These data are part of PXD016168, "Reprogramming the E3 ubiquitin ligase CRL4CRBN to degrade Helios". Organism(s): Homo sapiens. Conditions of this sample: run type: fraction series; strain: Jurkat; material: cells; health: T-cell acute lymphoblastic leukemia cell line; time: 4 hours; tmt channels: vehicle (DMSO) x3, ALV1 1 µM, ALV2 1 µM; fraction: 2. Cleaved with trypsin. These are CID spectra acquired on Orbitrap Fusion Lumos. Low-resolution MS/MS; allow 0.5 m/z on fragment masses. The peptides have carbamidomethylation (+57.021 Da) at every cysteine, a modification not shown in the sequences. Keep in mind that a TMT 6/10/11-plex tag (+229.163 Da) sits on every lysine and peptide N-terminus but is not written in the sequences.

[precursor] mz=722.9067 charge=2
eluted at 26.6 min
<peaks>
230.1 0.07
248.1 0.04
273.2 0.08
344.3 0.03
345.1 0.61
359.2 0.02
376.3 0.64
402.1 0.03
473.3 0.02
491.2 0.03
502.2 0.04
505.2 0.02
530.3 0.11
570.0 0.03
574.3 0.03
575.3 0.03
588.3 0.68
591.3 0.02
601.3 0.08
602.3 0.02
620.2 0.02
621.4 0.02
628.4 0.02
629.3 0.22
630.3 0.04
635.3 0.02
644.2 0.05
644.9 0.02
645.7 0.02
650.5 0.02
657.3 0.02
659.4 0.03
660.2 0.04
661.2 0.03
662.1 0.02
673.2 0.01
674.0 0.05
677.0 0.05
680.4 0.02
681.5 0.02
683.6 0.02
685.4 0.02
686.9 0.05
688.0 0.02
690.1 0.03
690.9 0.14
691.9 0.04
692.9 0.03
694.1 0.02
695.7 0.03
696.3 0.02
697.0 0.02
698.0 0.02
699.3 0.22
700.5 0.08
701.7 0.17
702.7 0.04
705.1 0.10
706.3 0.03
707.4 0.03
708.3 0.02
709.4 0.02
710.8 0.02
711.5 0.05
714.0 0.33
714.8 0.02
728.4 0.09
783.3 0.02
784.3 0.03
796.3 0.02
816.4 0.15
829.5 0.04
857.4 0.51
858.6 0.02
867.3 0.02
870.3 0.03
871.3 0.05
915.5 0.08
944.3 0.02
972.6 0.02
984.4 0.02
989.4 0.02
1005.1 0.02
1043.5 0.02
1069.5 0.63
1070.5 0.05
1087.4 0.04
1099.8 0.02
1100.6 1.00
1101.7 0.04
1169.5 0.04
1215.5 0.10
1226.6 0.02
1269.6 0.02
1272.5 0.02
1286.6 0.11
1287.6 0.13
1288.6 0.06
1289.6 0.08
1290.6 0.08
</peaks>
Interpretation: N[Deamidated]GQVVEPDK
Est. probability: 98%
Alternatives: -
Modified residues: deamidation on N1; Intensity explained: 68%; Bonds covered: 8 of 8; Protein: Zinc finger CCCH domain-containing protein 7B (ZC3H7B, Q9UGR2); Protein positions: 703-711; Protein's organism: Homo sapiens; Order taken from the database: none
Assigned peaks: 376.3 is y1 | 491.2 is y2 | 588.3 is y3 | 816.4 is y5 | 915.5 is y6 | 1043.5 is y7 | 1100.6 is y8 | 345.1 is b1 | 402.1 is b2 | 530.3 is b3 | 629.3 is b4 | 728.4 is b5 | 857.4 is b6 | 1069.5 is b8 | 473.3 is y2-H2O | 699.3 is y4-H2O | 711.5 is b5-NH3 | 502.2 is a3 | 601.3 is a4 | 829.5 is a6 | 714.0 is parent-H2O++ | 630.3 is b4 isotope | 700.5 is y4-H2O isotope | 858.6 is b6 isotope | 1070.5 is b8 isotope | 1101.7 is y8 isotope